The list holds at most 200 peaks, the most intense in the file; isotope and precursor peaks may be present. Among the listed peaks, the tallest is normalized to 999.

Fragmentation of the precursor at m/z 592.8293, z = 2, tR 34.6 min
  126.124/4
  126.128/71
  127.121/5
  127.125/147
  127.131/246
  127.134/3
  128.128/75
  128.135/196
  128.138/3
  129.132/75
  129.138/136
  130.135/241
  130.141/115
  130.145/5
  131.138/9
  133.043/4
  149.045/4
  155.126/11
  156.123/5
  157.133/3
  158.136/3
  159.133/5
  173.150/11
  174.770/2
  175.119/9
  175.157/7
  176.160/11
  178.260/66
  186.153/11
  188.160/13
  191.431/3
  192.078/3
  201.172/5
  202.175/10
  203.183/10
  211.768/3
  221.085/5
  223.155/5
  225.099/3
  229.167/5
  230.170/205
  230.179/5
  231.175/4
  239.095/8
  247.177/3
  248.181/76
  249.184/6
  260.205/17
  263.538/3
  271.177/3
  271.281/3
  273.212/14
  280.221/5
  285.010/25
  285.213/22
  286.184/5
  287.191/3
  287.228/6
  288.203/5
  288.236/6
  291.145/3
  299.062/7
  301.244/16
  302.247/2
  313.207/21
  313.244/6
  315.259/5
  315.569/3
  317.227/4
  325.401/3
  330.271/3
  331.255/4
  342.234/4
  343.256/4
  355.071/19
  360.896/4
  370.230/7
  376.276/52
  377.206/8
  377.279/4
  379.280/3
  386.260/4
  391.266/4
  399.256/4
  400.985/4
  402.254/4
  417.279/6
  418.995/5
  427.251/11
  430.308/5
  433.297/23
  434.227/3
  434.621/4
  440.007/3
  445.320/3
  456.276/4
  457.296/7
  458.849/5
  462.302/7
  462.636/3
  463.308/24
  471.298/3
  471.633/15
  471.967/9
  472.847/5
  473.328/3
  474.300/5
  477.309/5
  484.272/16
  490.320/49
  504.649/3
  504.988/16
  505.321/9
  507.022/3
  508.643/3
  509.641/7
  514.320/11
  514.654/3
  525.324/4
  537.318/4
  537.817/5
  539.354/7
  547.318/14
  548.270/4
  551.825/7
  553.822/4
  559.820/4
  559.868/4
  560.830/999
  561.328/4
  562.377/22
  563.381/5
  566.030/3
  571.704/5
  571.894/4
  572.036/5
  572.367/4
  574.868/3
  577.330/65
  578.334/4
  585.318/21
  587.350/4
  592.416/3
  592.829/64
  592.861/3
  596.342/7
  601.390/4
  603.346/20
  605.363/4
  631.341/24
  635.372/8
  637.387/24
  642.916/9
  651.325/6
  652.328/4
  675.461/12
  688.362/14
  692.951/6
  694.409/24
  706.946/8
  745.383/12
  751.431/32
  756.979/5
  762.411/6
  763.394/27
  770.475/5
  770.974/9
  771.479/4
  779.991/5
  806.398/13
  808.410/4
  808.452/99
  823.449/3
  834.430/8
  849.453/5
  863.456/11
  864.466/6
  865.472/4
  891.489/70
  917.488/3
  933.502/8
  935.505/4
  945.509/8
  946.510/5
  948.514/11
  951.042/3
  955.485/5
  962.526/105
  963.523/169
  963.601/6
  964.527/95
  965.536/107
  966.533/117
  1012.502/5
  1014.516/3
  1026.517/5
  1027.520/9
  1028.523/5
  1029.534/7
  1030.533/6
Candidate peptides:
* (+229.16)-M(+15.99)GGGFGGK(+229.16) - highly likely
Elemental formula: C46[13C]8H87N11[15N]2O14S | Bond coverage: 7 of 7 | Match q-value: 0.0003 | Observed mass: 1183.644 Da | Stretches of unproven order: none
Explained peaks: [(560.83, "precursor-CH4SO++"), (127.13, "tag reporter"), (130.14, "tag reporter"), (230.17, "intact tag"), (128.14, "tag reporter"), (127.13, "tag reporter"), (129.14, "tag reporter"), (130.14, "tag reporter"), (808.45, "y(7)"), (128.13, "tag reporter"), (129.13, "tag reporter"), (126.13, "tag reporter"), (592.83, "precursor++"), (376.28, "y(1)"), (490.32, "y(3)"), (751.43, "y(6)"), (637.39, "y(4)"), (694.41, "y(5)"), (631.34, "b(5)-CH4SO"), (433.30, "y(2)"), (484.27, "b(4)-CH4SO"), (688.36, "b(6)-CH4SO"), (745.38, "b(7)-CH4SO"), (427.25, "b(3)-CH4SO"), (131.14, "tag reporter"), (377.21, "b(1)"), (370.23, "b(2)-CH4SO"), (127.12, "tag reporter"), (130.15, "tag reporter"), (126.12, "tag reporter"), (561.33, "precursor-CH4SO++ M+1"), (548.27, "b(4)"), (377.28, "y(1) M+1"), (231.18, "intact tag M+1"), (128.14, "tag reporter"), (434.23, "b(2)"), (127.13, "tag reporter")]

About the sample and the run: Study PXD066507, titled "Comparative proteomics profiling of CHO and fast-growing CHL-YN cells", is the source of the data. Organism: Cricetulus griseus. Recorded for this sample: tmt channels: CHO-K1-IgG cells, CHL-YN-IgG cells, lung tissue (triplicates); fraction: 24. Proteins were digested with trypsin. The fragmentation method was HCD, and the measurements were made on Orbitrap Fusion Lumos.